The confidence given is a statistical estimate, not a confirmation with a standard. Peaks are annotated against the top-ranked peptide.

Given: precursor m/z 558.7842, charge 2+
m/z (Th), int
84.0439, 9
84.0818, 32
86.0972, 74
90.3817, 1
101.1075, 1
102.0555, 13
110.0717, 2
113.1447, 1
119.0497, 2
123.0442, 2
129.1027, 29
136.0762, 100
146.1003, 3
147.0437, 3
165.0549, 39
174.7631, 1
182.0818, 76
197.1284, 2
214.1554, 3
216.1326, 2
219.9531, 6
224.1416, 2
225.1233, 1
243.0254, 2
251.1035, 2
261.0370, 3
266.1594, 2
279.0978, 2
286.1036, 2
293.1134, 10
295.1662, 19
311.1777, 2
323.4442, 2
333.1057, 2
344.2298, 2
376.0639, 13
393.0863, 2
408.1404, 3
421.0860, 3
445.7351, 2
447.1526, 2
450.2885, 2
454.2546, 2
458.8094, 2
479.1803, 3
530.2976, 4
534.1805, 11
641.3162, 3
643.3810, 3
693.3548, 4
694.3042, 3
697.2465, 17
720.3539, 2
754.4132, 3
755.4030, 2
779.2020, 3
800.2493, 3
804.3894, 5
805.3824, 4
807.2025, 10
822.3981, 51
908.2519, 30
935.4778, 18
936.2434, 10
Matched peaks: 182.0818 is y1+, 295.1662 is y2+, 216.1326 is b2+, 344.2298 is b3+, 530.2976 is b5+, 693.3548 is b6+, 822.3981 is b7+, 935.4778 is b8+, 804.3894 is b7-H2O+, 805.3824 is b7-NH3+, 101.1075 is a1+, 251.1035 is int. DY-CO, 279.0978 is int. DY, 293.1134 is int. YE, 408.1404 is int. DYE, 479.1803 is int. ADYE, 84.0439 is Imm-E-H2O, 84.0818 is Imm-K-NH3, 86.0972 is Imm-L/I, 102.0555 is Imm-E, 136.0762 is Imm-Y
Peptide: KSKADYELY (0.99)
Mods: none | Formula: C51H77N11O17 | Calculated monoisotopic mass: 1115.5499 Da | Mass error: +3.5 ppm | Source protein: Ubiquitin carboxyl-terminal hydrolase 1 (USP1, O94782) | Organism: Homo sapiens | Neutral mass: 1115.554 Da

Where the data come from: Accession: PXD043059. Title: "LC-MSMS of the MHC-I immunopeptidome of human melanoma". This sample is of Homo sapiens origin. Conditions of this sample: extract: MHC class I immunoprecipitated peptides. No protease digestion was performed before the peptides were measured. Spectra from orbitrap.